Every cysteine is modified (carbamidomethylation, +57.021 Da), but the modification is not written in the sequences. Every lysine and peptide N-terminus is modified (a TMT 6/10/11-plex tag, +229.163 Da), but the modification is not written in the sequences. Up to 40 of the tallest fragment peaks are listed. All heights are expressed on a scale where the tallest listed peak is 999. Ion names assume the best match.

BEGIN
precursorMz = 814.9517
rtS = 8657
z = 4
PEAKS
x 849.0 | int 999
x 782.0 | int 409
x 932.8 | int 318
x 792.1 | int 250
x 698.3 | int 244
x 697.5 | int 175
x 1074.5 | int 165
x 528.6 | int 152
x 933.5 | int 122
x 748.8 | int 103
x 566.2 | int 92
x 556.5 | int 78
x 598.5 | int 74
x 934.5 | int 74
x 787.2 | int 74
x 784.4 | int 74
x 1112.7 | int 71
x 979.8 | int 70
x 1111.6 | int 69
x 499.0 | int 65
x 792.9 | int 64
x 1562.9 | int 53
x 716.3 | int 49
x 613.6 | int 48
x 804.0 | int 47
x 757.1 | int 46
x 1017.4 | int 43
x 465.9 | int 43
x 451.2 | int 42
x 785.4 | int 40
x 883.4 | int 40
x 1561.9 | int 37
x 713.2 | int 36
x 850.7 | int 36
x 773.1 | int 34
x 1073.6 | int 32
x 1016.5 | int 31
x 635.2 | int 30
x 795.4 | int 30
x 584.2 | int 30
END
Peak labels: b4 2+ 465.9, y9 2+ 556.5, y4-H2O 566.2, y4 584.2, y10 2+ 613.6, y12 2+ 697.5, y5 713.2, y6 784.4, y6 M+1 785.4, b11 2+ 792.1, b12 2+ 849.0, y7 883.4, b14 2+ 932.8, b16 2+ 1016.5, b17 2+ 1073.6, y9 1111.6, y14 1561.9
Interpretation: LDKDPQIGSVAIPAPANPMVAEYVFR [probable, 90%]
PTMs: only the fixed ones | Formula: C143[13C]8H240N34[15N]2O41S | Monoisotopic mass: 3255.7732 Da | Source protein: Growth hormone-regulated TBC protein 1 (PAPYR_4765, A0ABQ8UJ36) | Protein's organism: Paratrimastix pyriformis | Order not fixed by the main ion series: L1-D4, P5-A11, P13-A14, P15-A16, P18-M19, Y23-R26

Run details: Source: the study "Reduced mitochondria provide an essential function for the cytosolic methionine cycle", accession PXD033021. This one is from Paratrimastix pyriformis. The sample: material: cells; tmt channels: differential centrifugation subcellular fractions (LOPIT). The proteins underwent trypsin digestion. Measured on Orbitrap Fusion (CID). Fragment m/z values are accurate only to about 0.5.